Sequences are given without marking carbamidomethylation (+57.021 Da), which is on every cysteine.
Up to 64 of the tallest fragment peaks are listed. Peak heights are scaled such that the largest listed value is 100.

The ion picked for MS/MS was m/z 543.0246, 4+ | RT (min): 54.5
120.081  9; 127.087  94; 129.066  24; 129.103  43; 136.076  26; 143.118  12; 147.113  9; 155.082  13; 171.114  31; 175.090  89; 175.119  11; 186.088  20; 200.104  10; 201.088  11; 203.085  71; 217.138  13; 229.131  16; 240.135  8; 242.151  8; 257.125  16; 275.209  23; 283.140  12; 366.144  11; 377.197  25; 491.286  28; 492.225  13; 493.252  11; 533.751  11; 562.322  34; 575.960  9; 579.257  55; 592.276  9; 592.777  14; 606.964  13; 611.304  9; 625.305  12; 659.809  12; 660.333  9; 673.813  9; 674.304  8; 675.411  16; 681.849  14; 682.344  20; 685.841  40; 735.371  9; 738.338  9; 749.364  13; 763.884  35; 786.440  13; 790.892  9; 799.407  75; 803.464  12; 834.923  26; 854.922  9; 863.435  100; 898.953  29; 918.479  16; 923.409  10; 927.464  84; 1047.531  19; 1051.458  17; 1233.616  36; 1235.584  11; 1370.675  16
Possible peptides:
1. AMIGAGAAGVHWEDQLASEKK, 99%
Modified residues: none | Molecular formula: C94H149N27O30S | Error: +0.4 ppm | Matched intensity: 59% | Backbone bonds with an ion: 16 of 20 | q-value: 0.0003 | Precursor neutral mass: 2168.069 Da
Fragment matches: 147.113 -> y1 | 275.209 -> y2 | 491.286 -> y4 | 562.322 -> y5 | 675.411 -> y6 | 803.464 -> y7 | 1047.531 -> y9 | 1233.616 -> y10 | 1370.675 -> y11 | 685.841 -> y11^2+ | 735.371 -> y12^2+ | 763.884 -> y13^2+ | 834.923 -> y15^2+ | 863.435 -> y16^2+ | 575.960 -> y16^3+ | 898.953 -> y17^2+ | 927.464 -> y18^2+ | 203.085 -> b2 | 129.103 -> y1-18 | 786.440 -> y7-17 | 790.892 -> y14-17^2+ | 854.922 -> y16-17^2+ | 175.090 -> a2 | 129.066 -> GA internal | 143.118 -> IG-28 internal | 171.114 -> IG internal | 186.088 -> GAG internal | 200.104 -> AGA internal | 242.151 -> QL internal | 257.125 -> GAGA internal

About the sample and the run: The peptides come from proteins digested with trypsin. Instrument: Q Exactive (fragmentation by HCD).